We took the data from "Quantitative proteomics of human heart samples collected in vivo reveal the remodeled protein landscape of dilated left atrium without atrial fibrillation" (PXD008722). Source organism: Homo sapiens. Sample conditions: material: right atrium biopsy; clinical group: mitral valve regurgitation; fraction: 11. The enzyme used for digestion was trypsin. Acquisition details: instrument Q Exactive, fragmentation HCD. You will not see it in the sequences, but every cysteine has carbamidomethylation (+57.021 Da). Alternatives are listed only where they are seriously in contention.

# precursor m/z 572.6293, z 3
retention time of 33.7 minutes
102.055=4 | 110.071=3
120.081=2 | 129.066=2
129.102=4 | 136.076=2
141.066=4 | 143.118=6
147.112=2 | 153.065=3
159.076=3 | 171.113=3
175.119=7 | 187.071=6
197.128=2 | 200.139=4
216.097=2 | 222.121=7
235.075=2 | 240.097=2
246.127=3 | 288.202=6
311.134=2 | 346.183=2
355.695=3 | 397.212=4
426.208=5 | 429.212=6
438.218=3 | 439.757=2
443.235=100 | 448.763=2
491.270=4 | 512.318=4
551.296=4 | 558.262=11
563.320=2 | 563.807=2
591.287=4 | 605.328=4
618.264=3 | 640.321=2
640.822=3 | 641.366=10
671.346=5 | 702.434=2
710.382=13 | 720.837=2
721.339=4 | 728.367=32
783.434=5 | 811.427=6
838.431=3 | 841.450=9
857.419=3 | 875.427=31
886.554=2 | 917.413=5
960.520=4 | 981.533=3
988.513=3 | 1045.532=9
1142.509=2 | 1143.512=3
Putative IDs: {"IRELESM[Oxidation]IGIDPGNR": 0.99}
Modifications: oxidation on M7 | Formula: C71H122N22O25S | Calculated monoisotopic mass: 1714.8672 Da | Explained intensity: 73% | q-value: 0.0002 | Protein: D-glutamate cyclase, mitochondrial (DGLUCY, Q7Z3D6) | Position in protein: 295-309 | Organism: Homo sapiens | Stretches of unproven order: I1-L4, S6-M7, G13-N14
Annotated peaks: 443.24 [y4] | 728.37 [y7] | 875.43 [b7] | 710.38 [b6-H2O] | 558.26 [y5] | 641.37 [b5] | 1045.53 [b9] | 841.45 [y8] | 175.12 [y1] | 222.12 [y4²⁺] | 143.12 [int. IG-CO] | 811.43 [b7-CH4SO] | 429.21 [b7-H2O²⁺] | 426.21 [y4-NH3] | 671.35 [y6] | 102.06 [immonium E] | 551.30 [precursor-CH4SO³⁺] | 960.52 [a8] | 512.32 [b4] | 171.11 [int. IG] | 981.53 [b9-CH4SO] | 988.51 [b8] | 355.70 [b6-H2O²⁺] | 438.22 [b7²⁺] | 857.42 [b7-H2O] | 346.18 [y3] | 235.08 [int. SM[Oxidation]]